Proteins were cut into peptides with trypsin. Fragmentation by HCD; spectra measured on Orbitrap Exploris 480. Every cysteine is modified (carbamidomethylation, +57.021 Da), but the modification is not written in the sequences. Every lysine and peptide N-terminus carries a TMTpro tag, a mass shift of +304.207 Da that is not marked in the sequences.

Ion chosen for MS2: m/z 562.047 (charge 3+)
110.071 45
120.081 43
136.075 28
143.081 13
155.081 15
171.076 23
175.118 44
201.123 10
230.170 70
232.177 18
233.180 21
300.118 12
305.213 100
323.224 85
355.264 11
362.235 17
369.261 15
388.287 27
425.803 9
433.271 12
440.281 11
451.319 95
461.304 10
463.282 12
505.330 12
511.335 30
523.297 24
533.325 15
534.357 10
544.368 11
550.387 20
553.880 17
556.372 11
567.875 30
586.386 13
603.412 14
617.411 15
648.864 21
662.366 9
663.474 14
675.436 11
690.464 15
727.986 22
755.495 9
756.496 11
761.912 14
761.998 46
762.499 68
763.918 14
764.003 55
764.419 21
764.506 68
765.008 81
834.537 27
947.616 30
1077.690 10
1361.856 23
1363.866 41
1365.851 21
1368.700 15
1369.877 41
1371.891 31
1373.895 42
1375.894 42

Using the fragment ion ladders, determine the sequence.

With a charge of 3+, the precursor at m/z 562.047 amounts to 1683.119 Da as a neutral molecule.

In the y series, reading runs from the C-terminus and begins at water plus a proton (19.018):
y1 451.319: +432.301 = K(+304.21)
y2 550.387: +99.068 = V
y3 663.474: +113.087 = L/I
y5 834.537: +171.063 = perhaps G + N (order unknown)
y6 947.616: +113.079 = L/I
Last y ion to whole peptide (MH+): 736.51 = K(+304.21) with the terminal +304.21

So far the sequence reads KL[171.063 Da]LVK, with masses in place of the unread parts. Mass does not tell L from I, so L stands for either.

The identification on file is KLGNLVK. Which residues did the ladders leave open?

171.063: GN, 171.064 by calculation
Whole peptide: calculated 1683.123 Da, measured 1683.119.

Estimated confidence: highly likely
Explained peaks: 305.213 whole tag, 369.261 b1^2+, 425.803 b2^2+, 451.319 y1, 511.335 b4^2+, 550.387 y2, 556.372 precursor-17^3+, 567.875 b5^2+, 617.411 b6^2+, 663.474 y3, 834.537 y5, 947.616 y6